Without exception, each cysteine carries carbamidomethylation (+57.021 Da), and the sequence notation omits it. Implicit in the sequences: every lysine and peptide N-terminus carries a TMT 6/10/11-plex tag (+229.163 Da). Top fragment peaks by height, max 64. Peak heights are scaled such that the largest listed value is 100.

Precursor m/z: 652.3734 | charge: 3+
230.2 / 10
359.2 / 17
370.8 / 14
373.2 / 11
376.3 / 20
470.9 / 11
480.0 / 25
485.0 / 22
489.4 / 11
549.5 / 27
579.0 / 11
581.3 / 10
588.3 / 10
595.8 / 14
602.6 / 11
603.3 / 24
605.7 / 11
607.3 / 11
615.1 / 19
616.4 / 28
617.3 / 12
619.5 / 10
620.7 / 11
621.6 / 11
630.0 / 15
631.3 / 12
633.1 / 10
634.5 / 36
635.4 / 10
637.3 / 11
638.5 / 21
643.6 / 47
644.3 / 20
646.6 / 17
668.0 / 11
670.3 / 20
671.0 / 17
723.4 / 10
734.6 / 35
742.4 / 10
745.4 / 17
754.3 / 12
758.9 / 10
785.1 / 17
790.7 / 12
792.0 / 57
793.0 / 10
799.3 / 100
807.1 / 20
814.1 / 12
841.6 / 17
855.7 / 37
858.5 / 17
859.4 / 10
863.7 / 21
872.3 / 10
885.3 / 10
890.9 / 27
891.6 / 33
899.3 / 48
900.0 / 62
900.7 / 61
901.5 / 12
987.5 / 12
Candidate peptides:
1. LLQRVEELEQELAR (near certain, 99%)
Mods: only the fixed ones
Elemental formula: C82[13C]4H148N23[15N]O27
Precursor error: -3.4 ppm
Share of listed intensity explained: 34%
Bonds covered: 10 of 13
Source protein: Ubiquitin-like modifier-activating enzyme 5 (Uba5, Q5M7A4)
Location: 8-21
Neutral mass: 1954.098 Da
Marked peaks:
359.2	y3
616.4	y5
745.4	y6
858.5	y7
987.5	y8
807.1	y13 2+
370.8	b4 2+
485.0	b6 2+
549.5	b7 2+
670.3	b9 2+
734.6	b10 2+
799.3	b11 2+
855.7	b12 2+
890.9	b13 2+
723.4	b4-NH3
646.6	prec-H2O 3+
617.3	y5 isotope
859.4	y7 isotope

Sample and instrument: Sample species: Rattus norvegicus. Sample conditions: strain: Han Wistar (RjHan:WI); time: 12 weeks on diet; diet: CDAA and CSAA animals mixed in one TMT plex. The proteins had been digested by trypsin. Measured on Orbitrap Fusion Lumos (CID). Fragment tolerance: 0.5 m/z.